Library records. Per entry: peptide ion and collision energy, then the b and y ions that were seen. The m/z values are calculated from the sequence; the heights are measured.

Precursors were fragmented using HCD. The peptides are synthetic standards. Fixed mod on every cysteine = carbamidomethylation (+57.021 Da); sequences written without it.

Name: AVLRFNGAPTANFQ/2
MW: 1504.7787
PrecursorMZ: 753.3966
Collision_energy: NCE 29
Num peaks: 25
147.076 43 y1
171.113 6 b2
294.145 44 y2
408.188 6 y3
415.238 2 b8^2+
440.298 6 b4
463.764 2 b9^2+
479.225 3 y4
549.806 2 b11^2+
580.273 1 y5
587.366 2 b5
606.828 5 b12^2+
677.325 27 y6
680.362 20 b13^2+
701.409 9 b6
748.362 2 y7
758.431 8 b7
829.468 100 b8
926.521 2 b9
1027.568 12 b10
1098.605 21 b11
1212.648 40 b12
1222.596 1 y11
1335.680 1 y12
1359.717 14 b13

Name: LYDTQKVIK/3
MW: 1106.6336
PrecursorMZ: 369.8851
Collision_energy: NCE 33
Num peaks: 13
147.113 100 y1
260.197 43 y2
277.155 4 b2
358.737 21 y6^2+
359.265 17 y3
392.182 3 b3
416.250 16 y7^2+
487.360 29 y4
497.782 6 y8^2+
615.419 20 y5
716.466 32 y6
831.493 40 y7
848.451 5 b7

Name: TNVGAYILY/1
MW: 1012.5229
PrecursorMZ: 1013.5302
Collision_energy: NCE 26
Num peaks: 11
216.098 11 b2
295.165 18 y2
315.166 10 b3
372.188 8 b4
408.249 3 y3
443.225 36 b5
606.288 100 b6
699.371 2 y6
719.372 87 b7
798.440 5 y7
832.456 29 b8

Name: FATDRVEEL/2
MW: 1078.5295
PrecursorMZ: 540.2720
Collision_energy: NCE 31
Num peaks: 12
132.102 52 y1
219.113 41 b2
261.145 4 y2
410.203 4 b7^2+
591.289 6 b5
645.357 4 y5
690.357 9 b6
760.384 11 y6
819.400 24 b7
861.431 100 y7
932.468 37 y8
948.442 29 b8